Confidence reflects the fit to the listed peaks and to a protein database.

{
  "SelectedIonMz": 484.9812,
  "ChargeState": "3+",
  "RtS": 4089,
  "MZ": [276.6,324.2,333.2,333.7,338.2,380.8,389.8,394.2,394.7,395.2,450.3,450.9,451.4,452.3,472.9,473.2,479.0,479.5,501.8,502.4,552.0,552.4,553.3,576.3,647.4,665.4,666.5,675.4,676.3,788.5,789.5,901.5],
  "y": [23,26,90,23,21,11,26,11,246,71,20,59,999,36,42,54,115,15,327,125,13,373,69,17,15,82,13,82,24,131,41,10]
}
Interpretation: [TMTpro]-AAEVIITK[TMTpro]
Confidence: probable, 85%
Lower-ranked matches: [TMTpro]-LAGELITK[TMTpro], outside chance, 15%
Formula: C54[13C]14H119N11[15N]4O18 | Theoretical neutral mass: 1451.9209 Da | Mass error: +0.6 ppm | Bond coverage: 5 of 7 | Stretches of unproven order: A1-E3
Fragment annotation under the best match:
y2	552.4
y2++	276.6
y3	665.4
y3++	333.2
y4++	389.8
b3	576.3
b4	675.4
b4++	338.2
b5	788.5
b5++	394.7
b6	901.5
b7++	501.8
y1 or b6++	451.4
p-H2O+++	479.0
y2 M+1	553.3
y3 M+1	666.5
b4 M+1	676.3
b5 M+1	789.5

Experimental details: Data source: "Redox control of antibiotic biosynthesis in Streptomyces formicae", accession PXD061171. The sample material stems from Streptomyces formicae. Protein cleavage by trypsin. Data were collected with CID fragmentation on Orbitrap Eclipse. The fragment scans are low resolution (about ±0.5 m/z).